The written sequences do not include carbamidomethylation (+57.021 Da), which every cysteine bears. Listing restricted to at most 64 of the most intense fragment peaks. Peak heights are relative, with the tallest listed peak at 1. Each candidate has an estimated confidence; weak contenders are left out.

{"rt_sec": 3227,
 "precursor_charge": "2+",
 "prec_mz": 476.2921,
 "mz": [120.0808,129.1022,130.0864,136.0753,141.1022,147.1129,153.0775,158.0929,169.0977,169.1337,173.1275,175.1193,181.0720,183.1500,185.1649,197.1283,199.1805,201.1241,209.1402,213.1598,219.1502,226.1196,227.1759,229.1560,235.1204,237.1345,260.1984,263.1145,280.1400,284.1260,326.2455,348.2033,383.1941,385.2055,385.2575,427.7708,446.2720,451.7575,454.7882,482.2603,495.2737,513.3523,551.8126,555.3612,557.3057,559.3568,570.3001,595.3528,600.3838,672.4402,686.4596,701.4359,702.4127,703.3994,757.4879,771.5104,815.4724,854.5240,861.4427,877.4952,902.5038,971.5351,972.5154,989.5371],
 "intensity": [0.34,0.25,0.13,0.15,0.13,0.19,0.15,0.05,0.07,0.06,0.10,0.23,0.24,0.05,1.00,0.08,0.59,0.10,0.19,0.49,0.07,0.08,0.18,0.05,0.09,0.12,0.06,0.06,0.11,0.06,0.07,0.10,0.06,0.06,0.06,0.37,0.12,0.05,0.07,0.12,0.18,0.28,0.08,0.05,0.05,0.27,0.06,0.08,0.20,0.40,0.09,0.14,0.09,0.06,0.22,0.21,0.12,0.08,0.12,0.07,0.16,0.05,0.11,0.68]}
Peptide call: [Carbamyl]-HVLILASR (prob. 85%)
Modified residues: carbamylation on the N-terminus
Precursor mass error: +3.7 ppm
Intensity explained: 17%
Backbone bonds with an ion: 5 of 7
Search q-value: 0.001
Interpreted peaks: 153.0775 (a1+), 158.0929 (y1-NH3+), 175.1193 (y1+), 181.0720 (b1+), 280.1400 (b2+), 446.2720 (y4+), 559.3568 (y5+), 672.4402 (y6+), 771.5104 (y7+)

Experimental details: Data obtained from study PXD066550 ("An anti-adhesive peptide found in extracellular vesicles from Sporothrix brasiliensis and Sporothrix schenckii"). Species sampled: Sporothrix sp. Digest: trypsin. Instrument and fragmentation method: Orbitrap Exploris 480, HCD.